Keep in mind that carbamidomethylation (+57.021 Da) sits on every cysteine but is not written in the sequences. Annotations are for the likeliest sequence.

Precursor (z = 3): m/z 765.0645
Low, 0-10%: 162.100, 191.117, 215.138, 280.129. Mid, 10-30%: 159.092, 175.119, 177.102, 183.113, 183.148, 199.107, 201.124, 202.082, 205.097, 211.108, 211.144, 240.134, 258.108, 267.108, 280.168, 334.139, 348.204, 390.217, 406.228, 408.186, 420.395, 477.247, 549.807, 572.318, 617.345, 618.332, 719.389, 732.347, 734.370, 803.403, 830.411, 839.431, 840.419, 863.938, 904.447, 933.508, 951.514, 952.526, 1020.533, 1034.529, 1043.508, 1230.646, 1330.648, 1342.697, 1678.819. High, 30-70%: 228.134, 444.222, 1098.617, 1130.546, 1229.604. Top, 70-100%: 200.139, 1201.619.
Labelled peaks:
  159.092 immonium W
  200.139 a2+
  211.108 b2-NH3+
  228.134 b2+
  348.204 internal-PLH
  390.217 y3+
  444.222 y8-NH3++
  477.247 internal-PLHE
  617.345 y5+
  734.370 y13++
  803.403 y7+
  830.411 b16-NH3++
  839.431 y15++
  904.447 y8+
  1201.619 y11+
  1330.648 y12+
Possible sequences:
* NLSTSIPLHEPSLTADNLGWK | very likely, 90%
Mods: none; Share of listed intensity explained: 41%; Cleavages seen: 9 of 20; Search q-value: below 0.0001; Species: Saccharomyces cerevisiae; Neutral mass: 2292.172 Da

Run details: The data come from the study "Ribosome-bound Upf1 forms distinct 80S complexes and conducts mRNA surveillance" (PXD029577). The origin of the sample is Saccharomyces cerevisiae. Sample conditions: method: Orbitrap Fusion Lumos, C-terminal FLAG tag dataset. For digestion, trypsin was used.